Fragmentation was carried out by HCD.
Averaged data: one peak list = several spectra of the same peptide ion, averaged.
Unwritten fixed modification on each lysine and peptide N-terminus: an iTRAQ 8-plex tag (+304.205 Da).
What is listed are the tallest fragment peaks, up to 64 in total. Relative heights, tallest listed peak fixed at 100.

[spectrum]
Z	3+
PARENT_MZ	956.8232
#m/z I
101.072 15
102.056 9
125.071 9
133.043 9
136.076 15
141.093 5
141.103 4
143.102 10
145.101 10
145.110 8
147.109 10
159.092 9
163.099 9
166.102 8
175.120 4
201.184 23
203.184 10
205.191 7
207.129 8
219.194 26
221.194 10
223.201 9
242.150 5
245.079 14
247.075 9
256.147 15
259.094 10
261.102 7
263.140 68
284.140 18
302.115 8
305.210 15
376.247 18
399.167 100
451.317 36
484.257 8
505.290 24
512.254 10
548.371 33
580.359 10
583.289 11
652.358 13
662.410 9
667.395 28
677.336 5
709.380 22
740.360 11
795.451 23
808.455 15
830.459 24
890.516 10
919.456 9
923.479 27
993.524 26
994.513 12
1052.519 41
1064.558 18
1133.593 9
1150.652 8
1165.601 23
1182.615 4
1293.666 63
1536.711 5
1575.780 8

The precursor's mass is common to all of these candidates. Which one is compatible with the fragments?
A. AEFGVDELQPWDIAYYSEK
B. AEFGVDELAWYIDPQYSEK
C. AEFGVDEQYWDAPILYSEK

Candidate A. Matched fragment ions of the b and y series: 16 for A, 13 for B and 12 for C.

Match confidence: very high
Peak annotations:
PWD internal	399.167
b9	1293.666
b7	1052.519
y1	451.317
y3	667.395
b6	923.479
y5	993.524
y4	830.459
b2	505.290
b8	1165.601
b4	709.380
y6	1064.558
PW internal	284.140
b1	376.247
PW-CO internal	256.147
b5	808.455
imm. Y	136.076
whole tag	305.210
imm. Q	101.072
DE internal	245.079
b3	652.358
y5 13C	994.513
PWDIA internal	583.289
y2	580.359
PWDI internal	512.254
imm. E	102.056
imm. W	159.092
y10	1575.780
WD internal	302.115
LQ internal	242.150